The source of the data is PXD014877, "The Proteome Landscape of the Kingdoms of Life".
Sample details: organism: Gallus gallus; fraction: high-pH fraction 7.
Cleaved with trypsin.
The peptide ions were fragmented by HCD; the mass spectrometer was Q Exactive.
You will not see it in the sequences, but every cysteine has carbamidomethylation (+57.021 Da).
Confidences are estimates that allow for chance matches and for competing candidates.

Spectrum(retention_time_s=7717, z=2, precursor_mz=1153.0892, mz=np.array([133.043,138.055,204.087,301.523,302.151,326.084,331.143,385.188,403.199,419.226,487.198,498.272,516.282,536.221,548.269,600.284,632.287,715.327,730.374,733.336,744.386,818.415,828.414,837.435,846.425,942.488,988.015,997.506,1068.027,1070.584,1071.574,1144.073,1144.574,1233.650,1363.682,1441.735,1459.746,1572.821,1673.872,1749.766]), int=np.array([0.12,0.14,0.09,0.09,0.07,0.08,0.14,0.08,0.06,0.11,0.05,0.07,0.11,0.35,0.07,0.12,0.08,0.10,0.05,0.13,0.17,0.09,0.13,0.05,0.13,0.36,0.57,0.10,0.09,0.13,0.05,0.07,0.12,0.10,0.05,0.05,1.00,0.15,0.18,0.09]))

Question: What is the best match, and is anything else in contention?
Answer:
1. LGCPGFTLPEYKPTPVEGGASK, fairly high

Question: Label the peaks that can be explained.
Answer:
mz,ion
133.043,C(cam) immonium
302.151,int PGF
331.143,b3
403.199,int PGFT
419.226,y5
516.282,int PGFTL
548.269,y6
632.287,b6
715.327,b7-H2O
730.374,y14++
733.336,b7
744.386,y8
828.414,b8-H2O
837.435,y16++
846.425,b8
942.488,y10
988.015,y19++
1068.027,y20++
1070.584,y11
1144.073,parent-H2O++
1144.574,parent-NH3++
1233.650,y12
1363.682,b12
1441.735,y14-H2O
1459.746,y14
1572.821,y15
1673.872,y16

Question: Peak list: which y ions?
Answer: y5, y6, y8, y10, y11, y12, y14, y15, y16, y19 and y20.